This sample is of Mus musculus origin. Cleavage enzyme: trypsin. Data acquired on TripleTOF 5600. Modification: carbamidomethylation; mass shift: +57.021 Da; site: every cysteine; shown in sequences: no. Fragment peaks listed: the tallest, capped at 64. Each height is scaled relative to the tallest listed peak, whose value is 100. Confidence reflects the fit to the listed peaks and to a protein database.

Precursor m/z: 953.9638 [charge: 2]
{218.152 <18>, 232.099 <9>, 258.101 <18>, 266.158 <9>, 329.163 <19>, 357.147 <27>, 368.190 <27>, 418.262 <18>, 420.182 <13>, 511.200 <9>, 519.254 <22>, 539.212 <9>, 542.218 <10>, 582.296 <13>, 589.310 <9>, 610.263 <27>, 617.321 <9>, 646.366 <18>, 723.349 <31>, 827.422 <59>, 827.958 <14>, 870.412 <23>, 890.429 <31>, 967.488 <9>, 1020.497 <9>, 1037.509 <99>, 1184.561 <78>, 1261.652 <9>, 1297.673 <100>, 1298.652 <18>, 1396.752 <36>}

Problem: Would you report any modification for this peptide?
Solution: The answer is yes: cyclisation to pyroglutamate on the N-terminus.

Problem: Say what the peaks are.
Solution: 218.152 y2, 418.262 y4, 511.200 b5, 519.254 y9++, 539.212 int FFDE, 610.263 b6, 646.366 y6, 723.349 b7, 827.422 y14++, 870.412 b8, 890.429 y8, 1020.497 y9-NH3, 1037.509 y9, 1184.561 y10, 1297.673 y11, 1396.752 y12

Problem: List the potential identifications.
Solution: (pyro)-QAAPCVLFFDELDSIAK (confidence 99%)

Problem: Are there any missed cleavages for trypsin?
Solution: None present.